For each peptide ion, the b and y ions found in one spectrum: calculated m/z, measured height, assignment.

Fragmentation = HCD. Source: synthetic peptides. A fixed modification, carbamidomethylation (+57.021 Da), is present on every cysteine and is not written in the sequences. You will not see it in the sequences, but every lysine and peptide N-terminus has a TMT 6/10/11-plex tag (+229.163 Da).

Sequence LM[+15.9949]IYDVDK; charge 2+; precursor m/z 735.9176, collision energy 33
343.254 500 b1
376.276 999 y1
490.290 110 b2
491.303 140 y2
590.371 260 y3
603.374 40 b3
705.398 80 y4
766.437 10 b4
868.461 90 y5
881.464 40 b5
980.532 10 b6
981.545 50 y6
1095.559 40 b7
1128.581 10 y7

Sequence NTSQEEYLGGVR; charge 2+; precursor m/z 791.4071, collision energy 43
175.119 999 y1
274.187 70 y2
331.209 100 y3
344.213 669 b1
388.230 270 y4
445.261 340 b2
501.314 150 y5
532.293 310 b3
660.351 340 b4
664.378 410 y6
789.394 410 b5
793.420 190 y7
918.437 539 b6
922.463 80 y8
1050.521 20 y9
1081.500 130 b7
1137.553 90 y10
1194.584 20 b8
1238.601 60 y11
1251.605 30 b9
1308.627 30 b10

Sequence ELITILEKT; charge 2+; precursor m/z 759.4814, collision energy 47
359.213 999 b1
472.297 739 b2
477.323 180 y2
585.381 420 b3
606.366 100 y3
686.429 430 b4
719.450 110 y4
799.513 120 b5
832.534 60 y5
912.597 60 b6
933.582 50 y6
1041.639 30 b7
1046.666 20 y7

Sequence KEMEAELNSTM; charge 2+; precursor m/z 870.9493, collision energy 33
150.058 130 y1
251.106 240 y2
338.138 30 y3
452.181 10 y4
524.299 220 b5^2+
587.428 130 b1
588.820 999 b6^2+
645.362 370 b7^2+
702.384 410 b8^2+
716.471 90 b2
745.900 140 b9^2+
796.424 30 b10^2+
847.511 40 b3
976.554 110 b4
1047.591 70 b5
1176.633 160 b6
1289.718 40 b7
1403.760 20 b8